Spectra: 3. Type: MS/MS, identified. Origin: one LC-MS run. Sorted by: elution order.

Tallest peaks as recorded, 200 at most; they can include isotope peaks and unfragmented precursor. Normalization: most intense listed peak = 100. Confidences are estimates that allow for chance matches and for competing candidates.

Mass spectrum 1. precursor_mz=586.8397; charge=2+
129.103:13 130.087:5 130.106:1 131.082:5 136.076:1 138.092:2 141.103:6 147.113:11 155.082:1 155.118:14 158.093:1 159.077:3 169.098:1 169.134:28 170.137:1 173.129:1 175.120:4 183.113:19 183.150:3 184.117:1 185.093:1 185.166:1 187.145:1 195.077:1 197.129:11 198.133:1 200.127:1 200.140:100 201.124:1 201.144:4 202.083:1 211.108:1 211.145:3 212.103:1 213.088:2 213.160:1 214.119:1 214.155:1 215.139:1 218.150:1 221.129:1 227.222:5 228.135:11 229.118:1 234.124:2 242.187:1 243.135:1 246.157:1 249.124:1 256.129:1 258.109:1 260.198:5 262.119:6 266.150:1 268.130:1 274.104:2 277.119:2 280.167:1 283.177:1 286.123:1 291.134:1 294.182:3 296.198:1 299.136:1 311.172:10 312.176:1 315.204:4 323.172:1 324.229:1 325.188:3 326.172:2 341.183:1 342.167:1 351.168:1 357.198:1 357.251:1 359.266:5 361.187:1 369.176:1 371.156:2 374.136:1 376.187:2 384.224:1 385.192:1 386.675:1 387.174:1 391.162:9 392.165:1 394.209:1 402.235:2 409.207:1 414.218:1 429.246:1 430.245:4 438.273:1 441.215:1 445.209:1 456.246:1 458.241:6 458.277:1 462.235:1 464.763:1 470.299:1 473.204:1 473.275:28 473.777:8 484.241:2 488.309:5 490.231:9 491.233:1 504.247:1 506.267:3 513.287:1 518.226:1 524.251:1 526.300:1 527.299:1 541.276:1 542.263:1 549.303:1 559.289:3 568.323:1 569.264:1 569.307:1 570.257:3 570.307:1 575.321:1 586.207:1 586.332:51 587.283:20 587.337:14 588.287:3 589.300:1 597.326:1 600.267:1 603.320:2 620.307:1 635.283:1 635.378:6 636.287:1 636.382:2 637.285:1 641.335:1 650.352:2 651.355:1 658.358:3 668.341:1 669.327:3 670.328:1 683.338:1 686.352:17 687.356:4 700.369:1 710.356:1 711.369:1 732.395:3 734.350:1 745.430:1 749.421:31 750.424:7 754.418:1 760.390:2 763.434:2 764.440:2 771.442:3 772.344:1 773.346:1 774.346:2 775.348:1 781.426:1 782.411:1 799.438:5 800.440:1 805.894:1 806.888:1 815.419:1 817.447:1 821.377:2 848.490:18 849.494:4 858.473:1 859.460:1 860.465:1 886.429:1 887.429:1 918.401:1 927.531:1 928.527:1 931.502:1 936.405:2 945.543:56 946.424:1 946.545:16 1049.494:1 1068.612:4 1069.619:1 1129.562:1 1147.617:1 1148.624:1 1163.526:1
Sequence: NLPVNFEVLK, probability 99%
PTMs: none; Calculated mass: 1171.6601 Da; Precursor mass error: +4.0 ppm; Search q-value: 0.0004; Species: Danio rerio; Order not shown by the fragments: N1-L2
Labelled peaks:
- 200.140: a2
- 945.543: y8
- 749.421: y6
- 473.275: y8 2+
- 169.134: int. PV-CO
- 587.283: int. PVNFE
- 848.490: y7
- 686.352: int. PVNFEV
- 946.545: y8 iso1
- 129.103: y1-H2O
- 147.113: y1
- 228.135: b2
- 197.129: int. PV
- 311.172: int. PVN
- 490.231: int. VNFE
- 391.162: int. NFE
- 473.777: y8 2+ iso1
- 750.424: y6 iso1
- 635.378: y5
- 458.241: int. PVNF
- 262.119: int. NF
- 130.087: y1-NH3
- 260.198: y2
- 488.309: y4
- 359.266: y3
- 201.144: a2 iso1
- 687.356: int. PVNFEV iso1
- 849.494: y7 iso1
- 588.287: int. PVNFE iso1
- 183.150: int. LP-CO
- 211.145: int. LP
- 732.395: y6-NH3
- 325.188: b3
- 376.187: int. FEV
- 234.124: int. NF-CO
- 636.382: y5 iso1
- 277.119: int. FE
- 927.531: y8-H2O
- 242.187: y2-H2O
- 361.187: int. VNF
- 491.233: int. VNFE iso1
- 229.118: int. EV
- 464.763: y8-NH3 2+
- 214.119: int. VN
- 928.527: y8-H2O iso1
- 170.137: int. PV-CO iso1
- 185.166: int. VL-CO
- 392.165: int. NFE iso1
- 470.299: y4-H2O
- 312.176: int. PVN iso1
- 213.160: int. VL
- 249.124: int. FE-CO
- 201.124: int. EV-CO
- 198.133: int. PV iso1
- 130.106: y1-H2O iso1
- 668.341: b6-NH3
- 211.108: b2-NH3
Probable co-eluting peptide: SADPLINLDSNNPDFK (3+), giving b2 159.077, b3 274.104, y2 294.182, b4 371.156, y3 409.207, b5 484.241, b6 597.326, y5 620.307, b7 711.369, y6 734.350, y7 821.377, y8 936.405, y9 1049.494

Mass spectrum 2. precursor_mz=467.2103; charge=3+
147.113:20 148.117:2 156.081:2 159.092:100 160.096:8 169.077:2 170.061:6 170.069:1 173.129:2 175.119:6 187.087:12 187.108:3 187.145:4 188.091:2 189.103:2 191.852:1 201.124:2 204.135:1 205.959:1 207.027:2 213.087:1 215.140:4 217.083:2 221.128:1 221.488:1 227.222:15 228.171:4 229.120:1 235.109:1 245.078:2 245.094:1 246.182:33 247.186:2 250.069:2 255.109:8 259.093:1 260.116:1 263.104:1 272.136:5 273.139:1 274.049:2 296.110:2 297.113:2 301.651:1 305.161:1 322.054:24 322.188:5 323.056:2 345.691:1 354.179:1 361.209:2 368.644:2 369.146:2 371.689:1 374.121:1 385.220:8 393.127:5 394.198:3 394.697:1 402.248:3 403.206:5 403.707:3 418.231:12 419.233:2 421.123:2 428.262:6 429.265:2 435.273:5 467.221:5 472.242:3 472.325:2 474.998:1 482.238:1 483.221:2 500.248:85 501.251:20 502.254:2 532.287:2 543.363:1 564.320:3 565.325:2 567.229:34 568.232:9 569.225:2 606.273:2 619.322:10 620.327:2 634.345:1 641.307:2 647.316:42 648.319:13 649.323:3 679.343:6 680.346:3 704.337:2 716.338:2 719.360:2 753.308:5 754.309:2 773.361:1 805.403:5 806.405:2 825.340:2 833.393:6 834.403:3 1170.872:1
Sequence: DRLDFWC[+45.9877]GDVK, probability 90%
Species: Danio rerio
Labelled peaks:
- 159.092: imm(W)
- 500.248: b4
- 647.316: b5
- 567.229: y5
- 246.182: y2
- 322.054: int. C[+45.9877]GD
- 501.251: b4 iso1
- 147.113: y1
- 648.319: b5 iso1
- 418.231: y4
- 619.322: a5
- 568.232: y5 iso1
- 160.096: imm(W) iso1
- 385.220: b3
- 255.109: b2-NH3
- 833.393: b6
- 272.136: b2
- 805.403: a6
- 753.308: y6
- 228.171: y2-H2O
- 649.323: b5 iso2
- 834.403: b6 iso1
- 620.327: a5 iso1
- 419.233: y4 iso1
- 323.056: int. C[+45.9877]GD iso1
- 247.186: y2 iso1
- 532.287: int. RLDF
- 421.123: int. C[+45.9877]GDV
- 806.405: a6 iso1
- 368.644: y6-NH3 2+
- 754.309: y6 iso1
- 207.027: int. C[+45.9877]G
- 148.117: y1 iso1
- 502.254: b4 iso2
- 361.209: y3
- 369.146: y6-NH3 2+ iso1
- 201.124: int. LD-CO
- 483.221: b4-NH3
- 482.238: b4-H2O
- 263.104: int. DF
- 273.139: b2 iso1
- 229.120: int. LD
- 235.109: int. DF-CO

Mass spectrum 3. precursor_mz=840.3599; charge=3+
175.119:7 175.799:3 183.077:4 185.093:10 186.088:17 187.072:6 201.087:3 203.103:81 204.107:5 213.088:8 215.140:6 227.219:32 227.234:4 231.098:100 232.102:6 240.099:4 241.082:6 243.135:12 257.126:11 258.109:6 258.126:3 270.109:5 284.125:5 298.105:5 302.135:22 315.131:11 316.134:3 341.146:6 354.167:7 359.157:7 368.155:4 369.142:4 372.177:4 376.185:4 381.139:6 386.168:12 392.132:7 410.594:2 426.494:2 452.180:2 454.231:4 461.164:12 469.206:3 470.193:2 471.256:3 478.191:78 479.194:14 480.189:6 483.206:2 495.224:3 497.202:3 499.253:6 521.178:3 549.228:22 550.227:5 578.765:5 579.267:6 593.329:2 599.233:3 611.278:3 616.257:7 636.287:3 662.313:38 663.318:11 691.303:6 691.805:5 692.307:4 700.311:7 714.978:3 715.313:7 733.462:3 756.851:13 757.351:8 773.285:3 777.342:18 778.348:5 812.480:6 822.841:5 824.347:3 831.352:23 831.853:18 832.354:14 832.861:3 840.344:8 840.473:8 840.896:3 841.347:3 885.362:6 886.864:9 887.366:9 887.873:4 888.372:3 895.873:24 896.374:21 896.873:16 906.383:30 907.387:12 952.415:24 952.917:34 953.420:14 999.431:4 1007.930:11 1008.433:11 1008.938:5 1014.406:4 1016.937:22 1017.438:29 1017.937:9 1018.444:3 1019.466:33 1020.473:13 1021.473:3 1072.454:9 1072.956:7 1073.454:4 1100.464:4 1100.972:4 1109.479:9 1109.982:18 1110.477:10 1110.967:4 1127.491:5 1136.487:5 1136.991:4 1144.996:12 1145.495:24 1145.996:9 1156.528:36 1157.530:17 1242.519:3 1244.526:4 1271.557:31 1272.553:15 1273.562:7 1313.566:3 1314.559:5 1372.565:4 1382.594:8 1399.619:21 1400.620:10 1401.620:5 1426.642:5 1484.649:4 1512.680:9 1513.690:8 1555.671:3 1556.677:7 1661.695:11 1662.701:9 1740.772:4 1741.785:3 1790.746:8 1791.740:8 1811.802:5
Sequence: TEAGQELEC[+45.9877]LQDHLEDLAPGC[+45.9877]R, probability 90%
Species: Danio rerio
Labelled peaks:
- 231.098: b2
- 203.103: a2
- 478.191: y4
- 662.313: y6
- 1156.528: y10
- 952.917: y16 2+ iso1
- 1019.466: y9
- 1271.557: y11
- 906.383: y8
- 1017.438: y17 2+ iso1
- 895.873: y15 2+
- 952.415: y16 2+
- 1145.495: y20 2+ iso1
- 831.352: y14 2+
- 549.228: y5
- 302.135: b3
- 1016.937: y17 2+
- 896.374: y15 2+ iso1
- 1399.619: y12
- 1109.982: y19 2+ iso1
- 777.342: y7
- 831.853: y14 2+ iso1
- 186.088: int. GQ
- 1157.530: y10 iso1
- 896.873: y15 2+ iso2
- 1272.553: y11 iso1
- 832.354: y14 2+ iso2
- 953.420: y16 2+ iso2
- 479.194: y4 iso1
- 756.851: y13 2+
- 1020.473: y9 iso1
- 1144.996: y20 2+
- 461.164: y4-NH3
- 243.135: int. EL
- 907.387: y8 iso1
- 386.168: int. EAGQ
- 257.126: int. AGQ
- 315.131: int. GQE
- 1008.433: y17-H2O 2+ iso1
- 663.318: y6 iso1
- 1007.930: y17-H2O 2+
- 1661.695: y14
- 1110.477: y19 2+ iso2
- 1400.620: y12 iso1
- 886.864: y15-H2O 2+
- 887.366: y15-H2O 2+ iso1
- 1017.937: y17 2+ iso2
- 1109.479: y19 2+
- 1662.701: y14 iso1
- 1145.996: y20 2+ iso2
- 1072.454: y18-NH3 2+
- 1790.746: y15
- 213.088: b2-H2O
- 1791.740: y15 iso1
- 1382.594: y12-NH3
- 757.351: y13 2+ iso1
- 392.132: int. LEC[+45.9877]
- 1273.562: y11 iso2
- 700.311: y12 2+
- 175.119: y1
- 354.167: int. ELE-H2O
- 359.157: b4
- 616.257: b6
- 1072.956: y18-NH3 2+ iso1
- 232.102: b2 iso1
- 691.303: y12-H2O 2+
- 215.140: int. EL-CO
- 341.146: b4-H2O
- 258.109: int. QE
- 579.267: y10 2+ iso1
- 381.139: y3
- 204.107: a2 iso1
- 778.348: y7 iso1
- 284.125: b3-H2O
- 578.765: y10 2+
- 1008.938: y17-H2O 2+ iso2
- 822.841: y14-NH3 2+
- 550.227: y5 iso1
- 691.805: y12-H2O 2+ iso1
- 1136.487: y20-NH3 2+
- 1401.620: y12 iso2
- 887.873: y15-H2O 2+ iso2
- 1136.991: y20-NH3 2+ iso1
- 240.099: int. QE-H2O
- 1073.454: y18-NH3 2+ iso2
- 183.077: int. EA-H2O
- 1100.972: y19-H2O 2+ iso1
- 372.177: int. ELE
- 1100.464: y19-H2O 2+
- 692.307: y12-H2O 2+ iso2
- 888.372: y15-H2O 2+ iso3
- 258.126: int. AGQ iso1
- 1018.444: y17 2+ iso3
- 495.224: int. DHLE
- 201.087: int. EA
- 521.178: int. ELEC[+45.9877]
- 599.233: b6-NH3
- 636.287: y11 2+
- 1021.473: y9 iso2
- 469.206: b5-H2O
- 832.861: y14 2+ iso3
- 316.134: int. GQE iso1
- 470.193: b5-NH3

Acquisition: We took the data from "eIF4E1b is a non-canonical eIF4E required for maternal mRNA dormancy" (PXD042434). The sample material stems from Danio rerio. Anti-GFP agarose immunoprecipitation from oocyte or embryo lysates, on-bead tryptic digestion; nanoLC (PepMap C18, 120 min gradient) on Orbitrap Exploris 480 or Orbitrap Eclipse with FAIMS, data-dependent acquisition. Peptides were produced with trypsin as the protease. Fragmented by HCD.